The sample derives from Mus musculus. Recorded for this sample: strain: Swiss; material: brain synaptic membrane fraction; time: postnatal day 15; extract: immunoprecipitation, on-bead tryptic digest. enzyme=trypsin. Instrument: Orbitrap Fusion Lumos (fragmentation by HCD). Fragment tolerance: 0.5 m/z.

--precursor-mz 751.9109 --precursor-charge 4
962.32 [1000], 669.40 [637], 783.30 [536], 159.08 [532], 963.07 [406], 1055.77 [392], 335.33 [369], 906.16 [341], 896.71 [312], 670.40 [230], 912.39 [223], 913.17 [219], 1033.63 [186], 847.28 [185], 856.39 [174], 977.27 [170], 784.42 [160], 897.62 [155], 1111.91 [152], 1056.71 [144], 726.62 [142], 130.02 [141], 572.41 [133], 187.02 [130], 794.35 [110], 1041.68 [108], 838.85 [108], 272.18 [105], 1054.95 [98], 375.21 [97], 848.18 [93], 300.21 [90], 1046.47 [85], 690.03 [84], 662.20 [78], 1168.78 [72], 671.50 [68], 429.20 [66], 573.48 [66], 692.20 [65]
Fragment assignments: 962.32 = b18++ | 669.40 = y7 | 783.30 = y8 | 159.08 = Imm-W | 335.33 = y7++ | 896.71 = y9 | 670.40 = y7 13C | 856.39 = b8-H2O or b16++ | 784.42 = y8 13C | 897.62 = y9 13C | 1111.91 = b20++ | 130.02 = y1-NH3 or b2++ | 572.41 = y6 | 187.02 = y2-NH3 | 272.18 = b5++ | 1054.95 = b19++ | 300.21 = y3-NH3 | 1046.47 = b10 | 1168.78 = b21++ | 573.48 = y6 13C | 692.20 = y19+++
Likeliest peptide: KEVADLSMGDLLLHTSVIWLNPPASLGK (fairly high)
Mods: none
Elemental formula: C136H222N34O40S
Precursor error: +1.4 ppm
Intensity explained: 62%
Protein: Rho guanine nucleotide exchange factor TIAM1 (Tiam1, Q60610)
Position in protein: 1257-1284
Measured neutral mass: 3003.614 Da